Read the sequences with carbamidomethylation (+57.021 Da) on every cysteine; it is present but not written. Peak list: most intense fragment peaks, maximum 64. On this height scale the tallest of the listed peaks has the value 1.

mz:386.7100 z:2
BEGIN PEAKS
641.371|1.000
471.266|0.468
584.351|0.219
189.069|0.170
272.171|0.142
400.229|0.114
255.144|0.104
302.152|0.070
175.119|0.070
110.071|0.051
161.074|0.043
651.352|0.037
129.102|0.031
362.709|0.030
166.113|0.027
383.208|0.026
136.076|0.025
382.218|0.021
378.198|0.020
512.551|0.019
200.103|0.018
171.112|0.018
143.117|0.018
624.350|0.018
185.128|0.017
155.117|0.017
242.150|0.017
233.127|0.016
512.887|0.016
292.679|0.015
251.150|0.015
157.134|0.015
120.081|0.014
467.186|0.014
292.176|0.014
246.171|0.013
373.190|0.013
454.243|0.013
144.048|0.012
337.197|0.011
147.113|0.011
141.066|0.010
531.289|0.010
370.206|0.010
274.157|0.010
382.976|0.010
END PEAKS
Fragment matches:
- y1, 175.119
- y2, 272.171
- y3, 400.229
- y4, 471.266
- y5, 584.351
- y5++, 292.679
- y6, 641.371
- b2, 189.069
- b3, 302.152
- b4, 373.190
- y2-NH3, 255.144
- y3-H2O, 382.218
- y4-NH3, 454.243
- y6-NH3, 624.350
- a2, 161.074
- a3, 274.157
- p-NH3++, 378.198
- internal GL-CO, 143.117
- internal LA-CO, 157.134
- internal GL, 171.112
- internal LA, 185.128
- internal AQ, 200.103
- internal GLA, 242.150
- internal GLAQ, 370.206
Peptide matches:
1. MGLAQPR: very high, 99%
Formula: C32H57N11O9S; Theoretical neutral mass: 771.4061 Da; Precursor error: -0.9 ppm; Intensity explained: 86%; From protein: DNA-binding protein REPIN1 (REPIN1, Q9BWE0)

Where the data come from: The biological material was derived from Homo sapiens. Fragmentation technique: HCD.